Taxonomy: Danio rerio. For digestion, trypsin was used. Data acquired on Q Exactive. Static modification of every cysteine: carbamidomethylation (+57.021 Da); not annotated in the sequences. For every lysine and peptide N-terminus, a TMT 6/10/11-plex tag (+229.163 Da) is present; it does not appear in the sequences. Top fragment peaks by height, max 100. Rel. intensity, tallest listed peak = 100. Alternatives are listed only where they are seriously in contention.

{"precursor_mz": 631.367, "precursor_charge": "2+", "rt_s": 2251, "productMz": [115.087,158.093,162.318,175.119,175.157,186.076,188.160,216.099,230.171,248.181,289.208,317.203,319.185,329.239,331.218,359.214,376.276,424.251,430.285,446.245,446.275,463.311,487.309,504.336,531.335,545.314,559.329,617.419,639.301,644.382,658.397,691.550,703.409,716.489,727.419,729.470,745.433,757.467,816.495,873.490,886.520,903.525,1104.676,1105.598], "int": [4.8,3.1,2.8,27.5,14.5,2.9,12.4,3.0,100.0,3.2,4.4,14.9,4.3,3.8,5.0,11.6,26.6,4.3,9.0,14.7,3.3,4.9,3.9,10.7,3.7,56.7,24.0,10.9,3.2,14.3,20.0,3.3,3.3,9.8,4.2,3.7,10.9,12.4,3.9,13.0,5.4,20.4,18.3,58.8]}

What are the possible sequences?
{"ESLVSQLTR": "confident, 99%"}

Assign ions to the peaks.
* 230.171 = tag ion
* 175.119 = y1
* 559.329 = b3
* 903.525 = y8
* 658.397 = b4
* 446.245 = b2
* 873.490 = b6
* 359.214 = b1
* 745.433 = b5
* 331.218 = a1
* 727.419 = b5-H2O
* 816.495 = y7
* 531.335 = a3
* 703.409 = y6
* 158.093 = y1-NH3

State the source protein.
Myosin heavy chain, fast skeletal muscle (myhb, F1QVX3), residues 1297 to 1305 (other genes whose proteins hold it: 1).

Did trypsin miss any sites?
No site was missed.